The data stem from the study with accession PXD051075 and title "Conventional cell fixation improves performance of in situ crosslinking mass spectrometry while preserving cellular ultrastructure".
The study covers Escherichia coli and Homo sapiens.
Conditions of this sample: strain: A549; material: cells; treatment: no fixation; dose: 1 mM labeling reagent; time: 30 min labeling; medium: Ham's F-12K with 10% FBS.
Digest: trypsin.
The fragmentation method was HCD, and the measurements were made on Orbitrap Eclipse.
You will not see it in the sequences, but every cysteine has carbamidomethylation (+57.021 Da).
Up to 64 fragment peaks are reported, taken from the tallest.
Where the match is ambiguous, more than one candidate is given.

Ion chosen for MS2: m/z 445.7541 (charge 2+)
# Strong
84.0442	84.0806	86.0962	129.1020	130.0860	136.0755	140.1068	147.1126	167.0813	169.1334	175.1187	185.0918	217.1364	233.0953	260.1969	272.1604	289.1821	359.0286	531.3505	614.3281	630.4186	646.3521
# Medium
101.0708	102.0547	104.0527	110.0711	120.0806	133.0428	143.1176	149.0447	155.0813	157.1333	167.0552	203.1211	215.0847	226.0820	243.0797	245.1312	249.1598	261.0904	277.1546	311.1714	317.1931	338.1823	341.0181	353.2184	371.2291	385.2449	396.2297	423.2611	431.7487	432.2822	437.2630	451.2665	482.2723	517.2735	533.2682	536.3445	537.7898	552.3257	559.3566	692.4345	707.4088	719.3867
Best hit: EMVSK[Propionyl]LK 0.90
Modified residues: propionylation on K5; Molecular formula: C39H71N9O12S; Matched intensity: 39%; Bond coverage: 4 of 6; Organism: Homo sapiens; Stretches of unproven order: E1-M2, S4-K5
Assigned peaks:
84.0442 → Imm-E-H2O
84.0806 → Imm-K-NH3
86.0962 → Imm-L/I
102.0547 → a1
104.0527 → Imm-M
129.1020 → y1-H2O
130.0860 → y1-NH3
147.1126 → y1
233.0953 → a2
243.0797 → b2-H2O
260.1969 → y2
261.0904 → b2
353.2184 → int VSK[Propionyl]-H2O
371.2291 → int VSK[Propionyl]
385.2449 → int SK[Propionyl]L
531.3505 → y4
630.4186 → y5